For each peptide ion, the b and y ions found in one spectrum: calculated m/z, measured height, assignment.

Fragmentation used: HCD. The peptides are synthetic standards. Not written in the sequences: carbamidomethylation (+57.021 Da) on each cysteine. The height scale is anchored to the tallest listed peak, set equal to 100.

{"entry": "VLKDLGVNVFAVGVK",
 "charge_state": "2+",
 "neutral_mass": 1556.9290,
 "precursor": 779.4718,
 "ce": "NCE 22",
 "ms2": {"147.11": [5, "y1"],"213.16": [7, "b2"],"246.18": [2, "y2"],"303.20": [16, "y3"],"341.25": [7, "b3"],"402.27": [6, "y4"],"456.28": [19, "b4"],"473.31": [6, "y5"],"569.37": [32, "b5"],"620.38": [8, "y6"],"626.39": [8, "b6"],"656.88": [3, "b13 2+"],"673.40": [100, "y13 2+"],"706.42": [2, "b14 2+"],"719.45": [4, "y7"],"725.46": [15, "b7"],"729.94": [17, "y14 2+"],"833.49": [21, "y8"],"839.50": [3, "b8"],"932.56": [9, "y9"],"938.57": [4, "b9"],"989.58": [42, "y10"],"1102.66": [16, "y11"],"1156.67": [3, "b11"],"1217.69": [29, "y12"],"1255.74": [7, "b12"],"1312.76": [1, "b13"],"1345.78": [6, "y13"],"1411.83": [2, "b14"],"1458.87": [1, "y14"]}}

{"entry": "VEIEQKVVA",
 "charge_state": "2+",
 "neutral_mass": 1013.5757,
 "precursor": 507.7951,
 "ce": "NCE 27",
 "ms2": {"189.12": [26, "y2"],"229.12": [100, "b2"],"288.19": [1, "y3"],"337.20": [1, "y6 2+"],"342.20": [9, "b3"],"364.20": [8, "b6 2+"],"393.74": [15, "y7 2+"],"413.74": [18, "b7 2+"],"416.29": [8, "y4"],"458.26": [1, "y8 2+"],"463.27": [5, "b8 2+"],"471.24": [4, "b4"],"544.35": [15, "y5"],"599.30": [4, "b5"],"673.39": [24, "y6"],"727.40": [22, "b6"],"786.47": [47, "y7"],"826.47": [53, "b7"],"915.51": [9, "y8"],"925.54": [5, "b8"]}}

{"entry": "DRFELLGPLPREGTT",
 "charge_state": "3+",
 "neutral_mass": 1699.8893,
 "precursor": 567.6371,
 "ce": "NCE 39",
 "ms2": {"120.07": [11, "y1"],"221.11": [1, "y2"],"272.14": [7, "b2"],"274.63": [1, "b4 2+"],"330.67": [2, "y6 2+"],"331.17": [1, "b5 2+"],"387.21": [1, "y7 2+"],"387.71": [1, "b6 2+"],"416.22": [1, "b7 2+"],"419.20": [4, "b3"],"435.74": [1, "y8 2+"],"464.75": [1, "b8 2+"],"548.25": [56, "b4"],"563.28": [3, "y5"],"647.87": [1, "b11 2+"],"660.33": [100, "y6"],"661.33": [70, "b5"],"712.39": [1, "b12 2+"],"740.90": [1, "b13 2+"],"773.42": [10, "y7"],"774.41": [11, "b6"],"791.42": [1, "b14 2+"],"831.44": [37, "b7"],"870.47": [13, "y8"],"927.49": [15, "y9"],"928.49": [6, "b8"],"1040.57": [1, "y10"],"1041.57": [1, "b9"],"1282.70": [1, "y12"]}}